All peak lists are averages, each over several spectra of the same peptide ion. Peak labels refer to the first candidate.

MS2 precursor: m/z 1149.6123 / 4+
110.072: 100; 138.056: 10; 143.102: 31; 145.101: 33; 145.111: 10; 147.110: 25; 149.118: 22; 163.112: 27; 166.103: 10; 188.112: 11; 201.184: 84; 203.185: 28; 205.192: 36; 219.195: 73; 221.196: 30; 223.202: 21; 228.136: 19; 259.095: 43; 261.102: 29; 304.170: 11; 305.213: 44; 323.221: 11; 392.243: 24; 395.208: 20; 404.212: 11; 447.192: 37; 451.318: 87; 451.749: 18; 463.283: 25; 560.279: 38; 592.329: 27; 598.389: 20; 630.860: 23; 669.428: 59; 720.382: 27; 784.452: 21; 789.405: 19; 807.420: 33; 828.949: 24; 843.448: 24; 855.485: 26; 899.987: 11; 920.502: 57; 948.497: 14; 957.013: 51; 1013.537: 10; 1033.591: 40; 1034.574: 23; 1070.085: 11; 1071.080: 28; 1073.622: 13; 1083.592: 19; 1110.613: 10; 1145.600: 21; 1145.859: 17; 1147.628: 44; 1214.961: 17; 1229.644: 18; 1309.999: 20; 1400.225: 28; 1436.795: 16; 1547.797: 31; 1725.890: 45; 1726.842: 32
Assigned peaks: 451.318 (y1), 598.389 (y2), 669.428 (y3), 784.452 (y4), 855.485 (y5), 1083.592 (y7), 1725.890 (y13), 392.243 (b1), 463.283 (b2), 592.329 (b3), 720.382 (b4), 807.420 (b5), 920.502 (b6), 1033.591 (b7), 1147.628 (b8), 1547.797 (b12), 957.013 (b15^2), 1013.537 (b16^2), 1070.085 (b17^2), 789.405 (b5-18), 948.497 (b15-17^2), 228.136 (internal-IN), 110.072 (immonium H), 305.213 (intact tag)
Candidate: [iTRAQ8plex]-SAEQSLINLATDHLDLLLIHRPDPLMDADEVADAFK[iTRAQ8plex]
Estimated probability: 99%
Modified residues: an iTRAQ 8-plex tag on the N-terminus and an iTRAQ 8-plex tag on K36; Elemental formula: C189[13C]14H328N52[15N]2O64S; Explained intensity: 46%; Backbone bonds with an ion: 19 of 35; Source protein: Oxidoreductase YdhF (ydhF, P76187); Residues: 109-144

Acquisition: The origin of the sample is Escherichia coli. Tandem mass spectra were obtained by HCD.